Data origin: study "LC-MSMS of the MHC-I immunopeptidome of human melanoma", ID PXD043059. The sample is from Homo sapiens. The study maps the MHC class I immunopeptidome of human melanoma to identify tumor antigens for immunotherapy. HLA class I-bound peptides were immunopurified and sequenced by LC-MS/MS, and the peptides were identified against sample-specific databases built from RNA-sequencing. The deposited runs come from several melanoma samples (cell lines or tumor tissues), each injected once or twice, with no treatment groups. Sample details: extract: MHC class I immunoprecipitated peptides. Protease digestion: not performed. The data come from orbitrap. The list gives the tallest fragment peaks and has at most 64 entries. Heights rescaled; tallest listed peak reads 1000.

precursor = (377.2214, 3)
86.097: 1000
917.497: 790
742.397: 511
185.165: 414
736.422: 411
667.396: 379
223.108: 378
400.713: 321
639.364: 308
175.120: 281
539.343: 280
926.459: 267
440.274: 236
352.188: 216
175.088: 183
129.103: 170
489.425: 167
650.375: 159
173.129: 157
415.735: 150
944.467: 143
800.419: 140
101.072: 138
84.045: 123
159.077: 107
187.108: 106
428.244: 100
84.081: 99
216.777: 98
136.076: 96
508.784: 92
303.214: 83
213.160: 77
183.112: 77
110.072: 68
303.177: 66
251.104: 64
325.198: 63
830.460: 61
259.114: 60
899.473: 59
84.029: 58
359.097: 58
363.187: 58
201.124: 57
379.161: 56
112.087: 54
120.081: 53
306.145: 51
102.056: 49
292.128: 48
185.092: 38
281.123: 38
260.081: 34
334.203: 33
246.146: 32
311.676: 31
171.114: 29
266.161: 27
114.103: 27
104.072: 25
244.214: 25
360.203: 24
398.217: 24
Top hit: LVSYQVHKR
Confidence: 99%
Alternatives: none
Formula: C51H84N16O13
Theoretical neutral mass: 1128.6404 Da
Share of listed intensity explained: 56%
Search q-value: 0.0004
Organism: Homo sapiens
Stretches of unproven order: none
Fragment assignments: 84.045 [Q-NH3 immonium], 84.081 [K-NH3 immonium], 86.097 [L/I immonium], 101.072 [Q immonium], 110.072 [H immonium], 112.087 [R-NH3 immonium], 136.076 [Y immonium], 175.120 [y1+], 185.165 [a2+], 187.108 [internal VS], 213.160 [b2+], 223.108 [internal SY-CO], 251.104 [internal SY], 266.161 [internal HK], 292.128 [internal YQ], 303.214 [y2+], 334.203 [y5++], 379.161 [internal SYQ], 415.735 [y6++], 440.274 [y3+], 508.784 [y8++], 539.343 [y4+], 650.375 [y5-NH3+], 667.396 [y5+], 830.460 [y6+], 899.473 [y7-H2O+], 917.497 [y7+]